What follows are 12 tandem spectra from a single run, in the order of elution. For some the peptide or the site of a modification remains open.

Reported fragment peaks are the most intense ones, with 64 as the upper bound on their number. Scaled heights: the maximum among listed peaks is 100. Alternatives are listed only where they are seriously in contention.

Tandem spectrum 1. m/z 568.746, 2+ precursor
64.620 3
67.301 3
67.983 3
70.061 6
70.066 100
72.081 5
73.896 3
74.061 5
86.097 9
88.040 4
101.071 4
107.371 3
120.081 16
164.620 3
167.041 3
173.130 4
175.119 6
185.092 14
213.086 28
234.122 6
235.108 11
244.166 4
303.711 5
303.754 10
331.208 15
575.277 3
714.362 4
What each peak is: {"y1 +R": 175.119, "y3 +GV": 331.208, "y5 +ED": 575.277, "b2 +PD": 213.086, "a2": 185.092, "internal FS": 235.108, "Imm-P": 70.066, "Imm-V": 72.081, "Imm-D": 88.040, "Imm-F": 120.081}
ID: PDFSDEDGVR [low]
Observed mass: 1135.477 Da

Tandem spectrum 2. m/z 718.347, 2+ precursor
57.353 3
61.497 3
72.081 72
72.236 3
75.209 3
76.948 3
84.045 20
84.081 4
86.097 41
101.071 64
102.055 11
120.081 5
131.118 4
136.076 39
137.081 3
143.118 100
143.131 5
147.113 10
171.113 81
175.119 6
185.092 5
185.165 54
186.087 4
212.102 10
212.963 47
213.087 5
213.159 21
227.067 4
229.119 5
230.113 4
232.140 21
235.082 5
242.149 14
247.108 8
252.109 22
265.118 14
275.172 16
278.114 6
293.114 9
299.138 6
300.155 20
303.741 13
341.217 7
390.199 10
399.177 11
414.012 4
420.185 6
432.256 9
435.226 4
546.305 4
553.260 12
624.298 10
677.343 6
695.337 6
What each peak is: {"y1 +R": 175.119, "y2 +G": 232.140, "y4 +SI": 432.256, "y5 +N": 546.305, "y6 +M": 677.343, "b2 +VL": 213.159, "b3 +Q": 341.217, "a2": 185.165, "Imm-V": 72.081, "Imm-Q-NH3": 84.045, "Imm-L/I": 86.097, "Imm-Q": 101.071}
ID: VLQTSDDMNSIGR [moderate]
Observed mass: 1434.679 Da

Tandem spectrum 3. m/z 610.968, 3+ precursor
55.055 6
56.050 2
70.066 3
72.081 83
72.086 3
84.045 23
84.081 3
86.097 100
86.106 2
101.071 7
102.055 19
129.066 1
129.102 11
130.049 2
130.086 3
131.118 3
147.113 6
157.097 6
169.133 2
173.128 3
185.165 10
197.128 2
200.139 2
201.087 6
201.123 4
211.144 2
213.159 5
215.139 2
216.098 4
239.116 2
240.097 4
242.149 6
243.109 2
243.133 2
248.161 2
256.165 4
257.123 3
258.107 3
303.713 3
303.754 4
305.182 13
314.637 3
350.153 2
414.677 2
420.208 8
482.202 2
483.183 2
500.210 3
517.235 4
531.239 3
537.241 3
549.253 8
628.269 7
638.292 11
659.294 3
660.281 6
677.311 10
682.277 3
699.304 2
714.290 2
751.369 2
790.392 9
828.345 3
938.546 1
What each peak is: {"y1 +K": 147.113, "y2 +T": 248.161, "y3 +G": 305.182, "y4 +D": 420.208, "y5 +E": 549.253, "y6 +Q": 677.311, "y7 +L": 790.392, "b2 +QQ": 257.123, "b4 +EN": 500.210, "b5 +Q": 628.269, "b6 +A": 699.304, "b7 +E": 828.345, "y1-H2O": 129.102, "y1-NH3": 130.086, "y5-H2O": 531.239, "y6-H2O": 659.294, "y6-NH3": 660.281, "b2-H2O": 239.116, "b2-NH3": 240.097, "b4-H2O": 482.202, "b4-NH3": 483.183, "b6-NH3": 682.277, "a1": 101.071, "internal LV-CO": 185.165, "internal AE": 201.087, "internal LV": 213.159, "internal EL-CO": 215.139, "internal LQ": 242.149, "internal NQ": 243.109, "internal EL": 243.133, "internal QE": 258.107, "Imm-V": 72.081, "Imm-E-H2O": 84.045, "Imm-K-NH3": 84.081, "Imm-L/I": 86.097, "Imm-E": 102.055}
ID: QQENQAELVLQEDGTK at M+1 [very high]
Protein: Trigger factor (tig, A0A3F3GZ32)
Observed mass: 1829.882 Da (M+1 peak)

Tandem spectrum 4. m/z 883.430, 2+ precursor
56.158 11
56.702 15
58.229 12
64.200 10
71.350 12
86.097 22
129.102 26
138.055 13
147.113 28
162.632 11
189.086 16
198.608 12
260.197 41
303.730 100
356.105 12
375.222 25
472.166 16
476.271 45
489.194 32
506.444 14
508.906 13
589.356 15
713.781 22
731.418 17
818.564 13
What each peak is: {"y1 +K": 147.113, "y2 +L": 260.197, "y3 +D": 375.222, "y4 +T": 476.271, "y5 +L": 589.356, "y7 +AA": 731.418, "b2 +ST": 189.086, "b5 +DNA": 489.194, "y1-H2O": 129.102, "b5-NH3": 472.166, "Imm-L/I": 86.097}
ID: STDNAM[+15.9949]GVQNAALTDLK at M+1 [very high]
Protein: Alanine--tRNA ligase (alaS, A0ABM9MYZ5)
Observed mass: 1764.845 Da (M+1 peak)

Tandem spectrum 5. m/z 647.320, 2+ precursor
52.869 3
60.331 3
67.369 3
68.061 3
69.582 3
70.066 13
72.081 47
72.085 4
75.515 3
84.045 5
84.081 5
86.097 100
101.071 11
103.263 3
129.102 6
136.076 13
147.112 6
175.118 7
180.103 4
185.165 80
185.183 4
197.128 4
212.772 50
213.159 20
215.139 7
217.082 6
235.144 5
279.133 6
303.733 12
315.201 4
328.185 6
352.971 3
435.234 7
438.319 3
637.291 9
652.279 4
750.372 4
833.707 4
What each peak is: {"y2 +PY": 279.133, "y3 +R": 435.234, "y5 +SD": 637.291, "y6 +L": 750.372, "b2 +LV": 213.159, "b3 +D": 328.185, "a2": 185.165, "internal DT": 217.082, "Imm-P": 70.066, "Imm-V": 72.081, "Imm-L/I": 86.097, "Imm-Y": 136.076}
ID: LVDTDLSDRPY [moderate]
Observed mass: 1292.625 Da

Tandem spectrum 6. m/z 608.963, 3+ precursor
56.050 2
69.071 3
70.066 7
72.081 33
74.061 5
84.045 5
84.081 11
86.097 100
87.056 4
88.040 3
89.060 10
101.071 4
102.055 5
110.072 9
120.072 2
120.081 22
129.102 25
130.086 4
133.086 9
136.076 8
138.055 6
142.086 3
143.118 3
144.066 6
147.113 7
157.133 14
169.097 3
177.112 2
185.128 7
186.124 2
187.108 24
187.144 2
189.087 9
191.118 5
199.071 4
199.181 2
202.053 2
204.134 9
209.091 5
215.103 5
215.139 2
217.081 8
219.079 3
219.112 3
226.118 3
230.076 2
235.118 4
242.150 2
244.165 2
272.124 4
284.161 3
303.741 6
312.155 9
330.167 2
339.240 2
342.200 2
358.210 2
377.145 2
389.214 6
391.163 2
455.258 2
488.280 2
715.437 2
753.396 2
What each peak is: {"y1 +K": 147.113, "y1++": 74.061, "y2 +G": 204.134, "y4 +GQ": 389.214, "y5 +V": 488.280, "y7 +HQ": 753.396, "b2 +DT": 217.081, "b3 +I": 330.167, "y1-H2O": 129.102, "y1-NH3": 130.086, "y2-H2O": 186.124, "y2-NH3": 187.108, "b2-H2O": 199.071, "b3-H2O": 312.155, "a1": 88.040, "a2": 189.087, "internal IA-CO": 157.133, "internal IA": 185.128, "internal TI-CO": 187.144, "internal AF-CO": 191.118, "internal TI": 215.139, "internal AF": 219.112, "internal DN": 230.076, "internal FDN": 377.145, "Imm-V": 72.081, "Imm-Q-NH3": 84.045, "Imm-K-NH3": 84.081, "Imm-L/I": 86.097, "Imm-N": 87.056, "Imm-Q": 101.071, "Imm-H": 110.072, "Imm-F": 120.081}
ID: DTIAFDNFFHQVGQGK at M+1 [high]
Observed mass: 1823.867 Da (M+1 peak)

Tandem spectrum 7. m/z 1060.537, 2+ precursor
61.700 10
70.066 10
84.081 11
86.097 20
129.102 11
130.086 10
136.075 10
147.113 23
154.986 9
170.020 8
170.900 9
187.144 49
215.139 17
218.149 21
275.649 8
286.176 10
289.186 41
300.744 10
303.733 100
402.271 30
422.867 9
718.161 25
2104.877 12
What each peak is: {"y1 +K": 147.113, "y2 +A": 218.149, "y3 +A": 289.186, "y4 +L": 402.271, "b2 +TI": 215.139, "b3 +A": 286.176, "y1-H2O": 129.102, "y1-NH3": 130.086, "a2": 187.144, "Imm-K-NH3": 84.081, "Imm-L/I": 86.097}
ID: TIANGNTWNANQFADVLAAK at M+1 [high]
Observed mass: 2119.059 Da (M+1 peak)

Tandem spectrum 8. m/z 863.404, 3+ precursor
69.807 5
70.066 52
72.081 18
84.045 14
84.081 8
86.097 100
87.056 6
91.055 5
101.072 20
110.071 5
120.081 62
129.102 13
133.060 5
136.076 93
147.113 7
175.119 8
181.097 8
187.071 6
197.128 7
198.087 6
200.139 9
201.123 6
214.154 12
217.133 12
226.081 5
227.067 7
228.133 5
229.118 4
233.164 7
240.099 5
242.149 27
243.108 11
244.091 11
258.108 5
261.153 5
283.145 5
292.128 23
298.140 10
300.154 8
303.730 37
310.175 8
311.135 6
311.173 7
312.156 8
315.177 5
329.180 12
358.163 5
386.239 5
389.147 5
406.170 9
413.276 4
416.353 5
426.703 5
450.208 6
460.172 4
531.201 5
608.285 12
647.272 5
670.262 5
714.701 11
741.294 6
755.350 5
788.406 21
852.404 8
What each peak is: {"y1 +R": 175.119, "y4 +AGM[+15.9949]": 450.208, "y6 +GT": 608.285, "y7 +F": 755.350, "y8 +P": 852.404, "y8++": 426.703, "b2 +QL": 242.149, "b3 +S": 329.180, "y3-CH4SO": 315.177, "y8-CH4SO": 788.406, "b3-H2O": 311.173, "b3-NH3": 312.156, "a1": 101.072, "a2": 214.154, "internal DA": 187.071, "internal NL-CO": 200.139, "internal LS": 201.123, "internal NL": 228.133, "internal EQ-H2O": 240.099, "internal QN": 243.108, "internal EQ": 258.108, "internal YQ": 292.128, "internal PAE": 298.140, "internal YQN": 406.170, "internal PAEQED": 670.262, "Imm-P": 70.066, "Imm-E-H2O": 84.045, "Imm-L/I": 86.097, "Imm-N": 87.056, "Imm-F": 120.081, "Imm-Y": 136.076}
ID: QLSPAEQEDAFYQNLPFGTAGM[+15.9949]R at M+2 [moderate]
Observed mass: 2587.190 Da (M+2 peak)

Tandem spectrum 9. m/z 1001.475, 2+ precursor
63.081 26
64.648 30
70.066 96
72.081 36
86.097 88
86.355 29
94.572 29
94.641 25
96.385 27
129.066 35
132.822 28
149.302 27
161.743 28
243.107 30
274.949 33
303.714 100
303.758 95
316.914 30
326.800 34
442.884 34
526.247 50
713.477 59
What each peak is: {"y4": 526.247, "b2 +GA": 129.066, "Imm-L/I": 86.097}
ID: GAAGGDESSLFAADLLGMYR at M+1 [very low]
Observed mass: 2000.935 Da (M+1 peak)

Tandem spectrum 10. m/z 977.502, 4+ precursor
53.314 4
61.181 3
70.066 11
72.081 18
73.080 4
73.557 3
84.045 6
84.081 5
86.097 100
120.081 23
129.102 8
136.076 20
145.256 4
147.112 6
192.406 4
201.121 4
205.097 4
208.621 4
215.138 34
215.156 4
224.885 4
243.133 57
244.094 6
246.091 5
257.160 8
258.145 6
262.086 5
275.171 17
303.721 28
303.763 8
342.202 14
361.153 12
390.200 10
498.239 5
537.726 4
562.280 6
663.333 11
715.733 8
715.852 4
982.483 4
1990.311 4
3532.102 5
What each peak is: {"y1 +K": 147.112, "y2 +Q": 275.171, "y3 +D": 390.200, "y5 +TA": 562.280, "y6 +T": 663.333, "b2 +IE": 243.133, "b3 +V": 342.202, "y1-H2O": 129.102, "y2-H2O": 257.160, "y2-NH3": 258.145, "a2": 215.138, "internal LS": 201.121, "internal FG": 205.097, "internal DQ": 244.094, "Imm-P": 70.066, "Imm-V": 72.081, "Imm-E-H2O": 84.045, "Imm-K-NH3": 84.081, "Imm-L/I": 86.097, "Imm-F": 120.081, "Imm-Y": 136.076}
ID: IEVFSTRPDTLFGASYLVLSPEHDLVDQITTADQK at M+1 [low]
Observed mass: 3905.979 Da (M+1 peak)

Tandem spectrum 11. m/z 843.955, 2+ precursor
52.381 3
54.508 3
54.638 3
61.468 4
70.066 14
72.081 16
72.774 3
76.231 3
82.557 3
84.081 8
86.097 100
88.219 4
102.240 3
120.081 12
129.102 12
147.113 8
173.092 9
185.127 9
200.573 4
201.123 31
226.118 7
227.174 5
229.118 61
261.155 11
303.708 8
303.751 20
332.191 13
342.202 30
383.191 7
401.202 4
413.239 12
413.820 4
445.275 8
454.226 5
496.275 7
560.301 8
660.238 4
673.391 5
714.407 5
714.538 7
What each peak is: {"y1 +K": 147.113, "y2 +N": 261.155, "y3 +A": 332.191, "y4 +L": 445.275, "y5 +D": 560.301, "y6 +L": 673.391, "b2 +DL": 229.118, "b3 +I": 342.202, "b4 +A": 413.239, "y1-H2O": 129.102, "b5-H2O": 496.275, "a2": 201.123, "internal AT": 173.092, "internal IA": 185.127, "internal LI": 227.174, "Imm-K-NH3": 84.081, "Imm-L/I": 86.097}
ID: DLIATAGEELLDLANK at M+1 [very high]
Observed mass: 1685.895 Da (M+1 peak)

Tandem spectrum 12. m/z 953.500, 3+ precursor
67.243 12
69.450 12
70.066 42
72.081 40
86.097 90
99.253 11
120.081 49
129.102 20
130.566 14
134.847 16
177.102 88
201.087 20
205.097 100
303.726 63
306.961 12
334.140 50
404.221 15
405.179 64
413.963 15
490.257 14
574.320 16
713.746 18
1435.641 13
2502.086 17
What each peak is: {"y4": 404.221, "y6 +GL": 574.320, "b2 +GF": 205.097, "b3 +E": 334.140, "b4 +A": 405.179, "a2": 177.102, "internal EA": 201.087, "Imm-V": 72.081, "Imm-L/I": 86.097, "Imm-F": 120.081}
ID: GFEALGATVTEVGDIITLDATAHGLTGAR at M+2 [low]
Observed mass: 2857.478 Da (M+2 peak)

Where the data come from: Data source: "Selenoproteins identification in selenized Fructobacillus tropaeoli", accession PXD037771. The specimen is from Fructobacillus tropaeoli. The study examines how the lactic acid bacterium Fructobacillus tropaeoli CRL 2034 makes selenoproteins. Cells were grown with 0 or 5 ppm selenium, and their cell-free extracts were separated by size-exclusion chromatography with selenium detection by ICP-MS. The main selenium peak was then digested and analysed by shotgun proteomics. Experimental condition: strain: CRL 2034; material: cell-free extract; medium: MRSf; time: 24 h growth; extract: size-exclusion chromatography selenium peak fraction, trypsin digest. Digestion: trypsin. Acquisition: HCD on Q Exactive HF.